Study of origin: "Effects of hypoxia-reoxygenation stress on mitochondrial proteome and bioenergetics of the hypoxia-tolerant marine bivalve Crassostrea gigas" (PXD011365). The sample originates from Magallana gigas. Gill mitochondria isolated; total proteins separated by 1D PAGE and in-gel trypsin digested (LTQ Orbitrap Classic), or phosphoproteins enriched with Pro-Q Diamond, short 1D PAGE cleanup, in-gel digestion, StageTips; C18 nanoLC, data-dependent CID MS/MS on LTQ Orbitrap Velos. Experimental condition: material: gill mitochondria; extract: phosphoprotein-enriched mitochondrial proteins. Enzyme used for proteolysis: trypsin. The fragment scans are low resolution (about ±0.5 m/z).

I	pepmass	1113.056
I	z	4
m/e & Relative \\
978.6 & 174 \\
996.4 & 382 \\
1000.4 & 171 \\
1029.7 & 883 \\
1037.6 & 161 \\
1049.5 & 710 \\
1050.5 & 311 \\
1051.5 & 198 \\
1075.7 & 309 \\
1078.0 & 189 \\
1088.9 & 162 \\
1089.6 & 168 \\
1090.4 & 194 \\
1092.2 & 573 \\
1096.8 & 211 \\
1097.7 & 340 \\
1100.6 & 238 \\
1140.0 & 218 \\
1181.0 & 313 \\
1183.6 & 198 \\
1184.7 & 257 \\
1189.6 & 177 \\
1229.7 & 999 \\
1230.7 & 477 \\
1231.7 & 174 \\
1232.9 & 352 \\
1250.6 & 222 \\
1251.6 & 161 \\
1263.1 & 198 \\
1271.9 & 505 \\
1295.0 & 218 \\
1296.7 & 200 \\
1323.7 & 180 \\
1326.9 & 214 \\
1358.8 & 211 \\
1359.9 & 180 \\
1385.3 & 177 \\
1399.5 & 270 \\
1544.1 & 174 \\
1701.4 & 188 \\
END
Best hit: VQAVLNESQTILQDIQQYTGATEDIKQAISNPTNDAFQEK - 0.60
Assigned peaks:
y9+ 1049.5
y11+ 1250.6
y22++ 1189.6
y25++ 1399.5
y29+++ 1089.6
y33+++ 1232.9
b11+ 1183.6
b12+ 1296.7
b24++ 1323.7
b28++ 1544.1
y9+ M+1 1050.5
y11+ M+1 1251.6